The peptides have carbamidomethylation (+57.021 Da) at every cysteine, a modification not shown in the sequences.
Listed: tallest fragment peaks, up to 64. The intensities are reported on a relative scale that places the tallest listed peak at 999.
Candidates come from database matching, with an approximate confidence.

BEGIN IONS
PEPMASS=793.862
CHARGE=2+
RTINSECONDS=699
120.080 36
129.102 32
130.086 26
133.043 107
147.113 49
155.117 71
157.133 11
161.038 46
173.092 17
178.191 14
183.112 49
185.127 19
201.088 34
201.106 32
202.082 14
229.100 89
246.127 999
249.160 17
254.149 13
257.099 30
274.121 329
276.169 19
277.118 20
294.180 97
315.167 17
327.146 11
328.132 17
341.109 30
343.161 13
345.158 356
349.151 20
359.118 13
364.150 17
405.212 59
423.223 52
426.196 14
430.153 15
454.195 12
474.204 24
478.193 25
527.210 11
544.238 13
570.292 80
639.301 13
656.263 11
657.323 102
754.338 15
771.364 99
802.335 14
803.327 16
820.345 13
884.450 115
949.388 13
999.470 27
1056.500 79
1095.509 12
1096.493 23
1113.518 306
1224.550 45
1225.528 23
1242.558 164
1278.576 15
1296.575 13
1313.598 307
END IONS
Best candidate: CLAEGGDLNSFEFK (confidence 99%)
Cleavages seen: 12 of 13
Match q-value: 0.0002
Measured neutral mass: 1585.709 Da
Order not shown by the fragments: C1-L2
Assignments:
ion	m/z
imm F	120.080
y(1)-H2O	129.102
y(1)-NH3	130.086
a(1)	133.043
y(1)	147.113
LA-CO internal	157.133
AE-CO internal	173.092
LA internal	185.127
AE internal	201.088
NS internal	202.082
a(2)	246.127
b(2)	274.121
y(2)-H2O	276.169
FE internal	277.118
y(2)	294.180
LNS internal	315.167
b(3)-H2O	327.146
DLN internal	343.161
b(3)	345.158
NSF internal	349.151
EGGD internal	359.118
SFE internal	364.150
y(3)-H2O	405.212
y(3)	423.223
b(4)	474.204
NSFE internal	478.193
y(4)	570.292
y(5)	657.323
y(6)-NH3	754.338
y(6)	771.364
y(7)	884.450
y(8)	999.470
y(9)	1056.500
y(10)-H2O	1095.509
y(10)-NH3	1096.493
y(10)	1113.518
y(11)-H2O	1224.550
y(11)-NH3	1225.528
y(11)	1242.558
y(12)-NH3	1296.575
y(12)	1313.598

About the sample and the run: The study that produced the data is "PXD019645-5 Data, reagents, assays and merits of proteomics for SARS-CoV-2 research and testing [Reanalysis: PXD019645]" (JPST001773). The protease used was trypsin. These spectra were measured on Orbitrap Fusion Lumos.